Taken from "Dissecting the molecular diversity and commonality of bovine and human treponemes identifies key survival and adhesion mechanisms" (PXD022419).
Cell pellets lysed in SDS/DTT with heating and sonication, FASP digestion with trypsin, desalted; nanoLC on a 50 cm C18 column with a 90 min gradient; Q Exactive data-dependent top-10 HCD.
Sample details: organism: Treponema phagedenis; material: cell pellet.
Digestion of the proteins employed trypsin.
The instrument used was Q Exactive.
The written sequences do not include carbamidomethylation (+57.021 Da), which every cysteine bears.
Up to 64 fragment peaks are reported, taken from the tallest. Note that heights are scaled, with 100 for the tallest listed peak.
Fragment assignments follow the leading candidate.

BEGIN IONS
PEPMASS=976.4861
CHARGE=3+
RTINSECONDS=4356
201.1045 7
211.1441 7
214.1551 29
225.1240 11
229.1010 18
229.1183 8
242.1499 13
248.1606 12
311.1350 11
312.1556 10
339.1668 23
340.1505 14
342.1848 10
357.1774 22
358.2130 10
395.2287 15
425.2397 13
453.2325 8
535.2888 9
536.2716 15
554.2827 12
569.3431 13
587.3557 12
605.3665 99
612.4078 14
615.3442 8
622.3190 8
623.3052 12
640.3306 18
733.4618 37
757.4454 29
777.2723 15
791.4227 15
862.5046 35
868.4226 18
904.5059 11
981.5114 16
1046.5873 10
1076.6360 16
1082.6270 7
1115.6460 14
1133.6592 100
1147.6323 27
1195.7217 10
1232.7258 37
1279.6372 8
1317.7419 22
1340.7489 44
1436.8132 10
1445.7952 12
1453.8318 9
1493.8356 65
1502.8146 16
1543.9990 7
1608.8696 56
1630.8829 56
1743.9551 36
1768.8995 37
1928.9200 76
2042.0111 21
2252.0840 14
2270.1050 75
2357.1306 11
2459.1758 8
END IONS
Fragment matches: 201.1045 -> int(PM-28); 211.1441 -> int(PL); 214.1551 -> a2; 225.1240 -> b2-17; 229.1010 -> int(PM); 229.1183 -> int(LD); 242.1499 -> b2; 248.1606 -> y2; 339.1668 -> b3-18; 340.1505 -> b3-17; 342.1848 -> int(PMI); 357.1774 -> b3; 358.2130 -> int(PLF); 395.2287 -> y3; 453.2325 -> b4-17; 554.2827 -> b5-17; 587.3557 -> y5-18; 605.3665 -> y5; 640.3306 -> b6-18; 733.4618 -> y6; 777.2723 -> int(PMICCN[+0.9840]); 862.5046 -> y7; 868.4226 -> b8-18; 981.5114 -> b9-18; 1076.6360 -> y9; 1115.6460 -> y10-18; 1133.6592 -> y10; 1232.7258 -> y11; 1436.8132 -> y13; 1493.8356 -> y14; 1608.8696 -> y15; 1768.8995 -> y16; 1928.9200 -> y17; 2042.0111 -> y18; 2252.0840 -> y20-18; 2270.1050 -> y20; 2357.1306 -> y21
Putative IDs:
* QLDLTSPMICCN[+0.9840]GGFVGTIEKPLFTK (99%)
Modifications: deamidation on N12
Chemical formula: C129H207N31O40S3
Calculated mass: 2926.4279 Da
Bonds covered: 18 of 25
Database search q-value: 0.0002
Protein match: Cof-like hydrolase (FUT82_11570, A0A0B7GVP6)
Location: 59-84
Precursor neutral mass: 2926.436 Da
Residues the ladder does not order: Q1-L2, L4-T5, P7-M8, G14-F15, T18-I19, P22-L23, T25-K26